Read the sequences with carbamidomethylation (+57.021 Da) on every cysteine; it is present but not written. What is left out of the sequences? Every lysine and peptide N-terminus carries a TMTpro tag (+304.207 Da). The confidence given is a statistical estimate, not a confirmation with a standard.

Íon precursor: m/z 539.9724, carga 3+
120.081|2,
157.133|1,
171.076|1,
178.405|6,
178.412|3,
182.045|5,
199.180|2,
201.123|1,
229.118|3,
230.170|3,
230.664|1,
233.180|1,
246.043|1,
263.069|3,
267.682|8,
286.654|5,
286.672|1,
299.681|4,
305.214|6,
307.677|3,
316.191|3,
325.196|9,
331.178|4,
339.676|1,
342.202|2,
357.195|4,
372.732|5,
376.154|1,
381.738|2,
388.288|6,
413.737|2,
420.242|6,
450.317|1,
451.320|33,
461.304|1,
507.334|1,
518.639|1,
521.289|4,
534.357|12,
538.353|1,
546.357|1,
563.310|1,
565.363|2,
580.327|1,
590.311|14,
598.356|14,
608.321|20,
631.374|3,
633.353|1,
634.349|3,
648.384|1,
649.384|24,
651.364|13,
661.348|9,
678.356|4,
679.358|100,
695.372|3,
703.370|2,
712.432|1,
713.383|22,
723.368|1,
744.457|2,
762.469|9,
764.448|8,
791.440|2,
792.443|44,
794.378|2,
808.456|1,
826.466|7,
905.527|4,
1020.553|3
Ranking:
1. DTSAILDM(+15.99)K, probability 0.99
PTMs: oxidation on M8; Chemical formula: C57[13C]14H122N12[15N]4O23S; Precursor error: +0.8 ppm; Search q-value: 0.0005; Species: Homo sapiens; Measured neutral mass: 1616.895 Da; Order not fixed by the main ion series: none
Matched peaks:
201.12 int(LD-CO)
229.12 int(LD)
263.07 int(DM(+15.99))
267.68 y2-CH4SO²⁺
299.68 y2²⁺
305.21 whole tag
325.20 y3-CH4SO²⁺
342.20 int(ILD)
357.20 y3²⁺
376.15 int(LDM(+15.99))
381.74 y4-CH4SO²⁺
413.74 y4²⁺
420.24 b1
451.32 y1
518.64 precursor-CH4SO³⁺
521.29 b2
534.36 y2-CH4SO
580.33 a3
590.31 b3-H2O
598.36 y2
608.32 b3
649.38 y3-CH4SO
651.36 a4
661.35 b4-H2O
679.36 b4
695.37 y3-H2O
713.38 y3
762.47 y4-CH4SO
764.45 a5
792.44 b5
808.46 y4-H2O
826.47 y4
905.53 b6
1020.55 b7

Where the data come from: Organism: Homo sapiens. Recorded for this sample: strain: HCT116; material: cell lysate; extract: soluble fraction after 48-58 °C heat gradient; multiplexed treatments: water control, O-acetyl-ADP-ribose, ADP-ribose, nicotinamide, NAD, AMP (1 mM each). Protease used: trypsin. The measurements used Orbitrap Fusion Lumos as the mass spectrometer and HCD for fragmentation.